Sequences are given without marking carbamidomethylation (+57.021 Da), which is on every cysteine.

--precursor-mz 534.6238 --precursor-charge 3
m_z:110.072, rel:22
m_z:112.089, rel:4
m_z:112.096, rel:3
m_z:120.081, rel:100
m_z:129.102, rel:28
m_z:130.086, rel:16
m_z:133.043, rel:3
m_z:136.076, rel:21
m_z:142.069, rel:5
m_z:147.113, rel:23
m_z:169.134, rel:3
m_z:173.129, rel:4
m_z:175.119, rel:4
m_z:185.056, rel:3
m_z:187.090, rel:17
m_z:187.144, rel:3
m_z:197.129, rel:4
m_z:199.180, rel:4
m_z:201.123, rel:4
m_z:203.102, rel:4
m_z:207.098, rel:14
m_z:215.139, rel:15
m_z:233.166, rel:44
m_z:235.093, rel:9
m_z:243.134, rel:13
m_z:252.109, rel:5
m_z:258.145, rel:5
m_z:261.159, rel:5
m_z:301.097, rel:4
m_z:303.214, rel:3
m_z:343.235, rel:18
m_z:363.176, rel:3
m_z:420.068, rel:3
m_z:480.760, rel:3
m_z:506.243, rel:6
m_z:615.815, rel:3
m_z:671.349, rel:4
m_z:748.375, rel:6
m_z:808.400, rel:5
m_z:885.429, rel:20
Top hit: FILETLHNKTEEK
Estimated confidence: confident, 99%
Alternatives: n/a
Modifications: none | Calculated monoisotopic mass: 1600.8461 Da | Intensity explained: 69% | Backbone bonds with an ion: 6 of 12 | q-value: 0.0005 | Residues whose order the peaks leave open: F1-I2, L3-L6, N8-K9
Peak annotations: imm H (110.072) | imm F (120.081) | y1-H2O (129.102) | y1-NH3 (130.086) | y1 (147.113) | int. TL-CO (187.144) | int. TL-H2O (197.129) | y3++ (203.102) | int. TL (215.139) | a2 (233.166) | int. LE (243.134) | int. HN (252.109) | y2-H2O (258.145) | b2 (261.159) | y4 (506.243) | y11++ (671.349) | y6 (748.375) | y7 (885.429)

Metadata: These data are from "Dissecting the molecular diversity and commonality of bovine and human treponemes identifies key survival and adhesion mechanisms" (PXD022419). Conditions of this sample: organism: Treponema pedis; material: cell pellet. The digesting enzyme was trypsin. The instrument in this experiment was Q Exactive.